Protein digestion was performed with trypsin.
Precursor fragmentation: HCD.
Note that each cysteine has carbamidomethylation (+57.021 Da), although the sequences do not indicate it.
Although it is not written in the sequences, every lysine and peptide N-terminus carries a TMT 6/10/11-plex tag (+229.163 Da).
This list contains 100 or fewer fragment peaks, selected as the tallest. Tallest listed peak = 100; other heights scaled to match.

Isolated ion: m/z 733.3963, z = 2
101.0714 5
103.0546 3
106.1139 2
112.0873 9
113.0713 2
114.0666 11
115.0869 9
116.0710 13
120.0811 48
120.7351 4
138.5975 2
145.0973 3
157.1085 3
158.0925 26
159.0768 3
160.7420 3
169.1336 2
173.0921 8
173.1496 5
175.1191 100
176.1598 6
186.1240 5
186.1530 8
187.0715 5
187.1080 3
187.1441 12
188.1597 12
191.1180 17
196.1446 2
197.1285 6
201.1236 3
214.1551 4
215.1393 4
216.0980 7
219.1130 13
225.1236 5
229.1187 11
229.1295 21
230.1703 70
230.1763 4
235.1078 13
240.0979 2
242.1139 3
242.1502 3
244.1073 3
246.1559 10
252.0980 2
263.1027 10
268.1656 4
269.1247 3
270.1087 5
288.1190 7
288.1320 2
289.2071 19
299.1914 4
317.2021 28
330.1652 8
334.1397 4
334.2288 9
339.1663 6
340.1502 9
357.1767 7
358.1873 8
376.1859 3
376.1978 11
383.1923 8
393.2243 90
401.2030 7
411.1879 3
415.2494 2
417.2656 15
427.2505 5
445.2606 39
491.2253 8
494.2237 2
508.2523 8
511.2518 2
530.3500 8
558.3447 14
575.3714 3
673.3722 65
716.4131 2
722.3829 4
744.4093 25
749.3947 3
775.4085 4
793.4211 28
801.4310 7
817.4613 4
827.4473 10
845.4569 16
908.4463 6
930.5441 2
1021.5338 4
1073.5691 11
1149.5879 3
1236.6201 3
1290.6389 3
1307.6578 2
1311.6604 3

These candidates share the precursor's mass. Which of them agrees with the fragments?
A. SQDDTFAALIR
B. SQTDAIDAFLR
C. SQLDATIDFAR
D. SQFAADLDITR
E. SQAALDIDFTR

C, which is SQLDATIDFAR.

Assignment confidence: high
Labelled peaks:
imm. Q 101.0714
imm. R-NH3 112.0873
imm. F 120.0811
int(AT-CO) 145.0973
y1-H2O 157.1085
y1-NH3 158.0925
int(DA-CO) 159.0768
int(AT) 173.0921
y1 175.1191
int(DA) 187.0715
int(TI-CO) 187.1441
int(FA-CO) 191.1180
int(TI-H2O) 197.1285
int(LD-CO) 201.1236
int(QL-CO) 214.1551
int(TI) 215.1393
int(FA) 219.1130
int(LD) 229.1187
y2-NH3 229.1295
cleaved tag 230.1703
int(DF-CO) 235.1078
int(QL) 242.1502
y2 246.1559
int(DF) 263.1027
int(DAT-H2O) 270.1087
int(DAT) 288.1190
a1 289.2071
b1 317.2021
int(TID) 330.1652
int(DFA) 334.1397
int(QLD) 357.1767
int(IDF) 376.1859
y3-NH3 376.1978
y3 393.2243
int(LDAT) 401.2030
a2 417.2656
b2-H2O 427.2505
b2 445.2606
y4-NH3 491.2253
y4 508.2523
a3 530.3500
b3 558.3447
b4 673.3722
a5 716.4131
y6 722.3829
b5 744.4093
y7-H2O 775.4085
y7 793.4211
a6 817.4613
b6-H2O 827.4473
b6 845.4569
y8 908.4463
y9 1021.5338
b8 1073.5691
y10 1149.5879